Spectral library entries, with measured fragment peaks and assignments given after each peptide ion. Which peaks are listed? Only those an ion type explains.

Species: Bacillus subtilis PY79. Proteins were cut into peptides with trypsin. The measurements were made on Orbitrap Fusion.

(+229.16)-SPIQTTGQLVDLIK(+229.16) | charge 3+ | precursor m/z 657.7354
```text
1) (376.277,100%) y1
2) (655.399,74%) b4
3) (717.473,70%) y4
4) (489.361,62%) y2
5) (527.341,59%) b3
6) (1042.575,55%) b8
7) (839.481,48%) b6-H2O
8) (602.446,41%) y3
9) (816.542,40%) y5
10) (756.450,40%) b5
11) (738.438,39%) b5-H2O
12) (230.171,31%) tag ion
13) (627.405,30%) a4
14) (896.505,26%) b7-H2O
15) (914.517,22%) b7
16) (1155.657,21%) b9
17) (499.346,21%) a3
18) (317.203,16%) b1
19) (857.496,15%) b6
20) (1014.581,12%) a8
21) (287.136,9%) internal TGQ
22) (386.260,9%) a2
23) (101.071,8%) imm. Q
24) (929.627,7%) y6
25) (328.186,6%) internal LVD
26) (414.256,6%) b2
```
How sure: 99%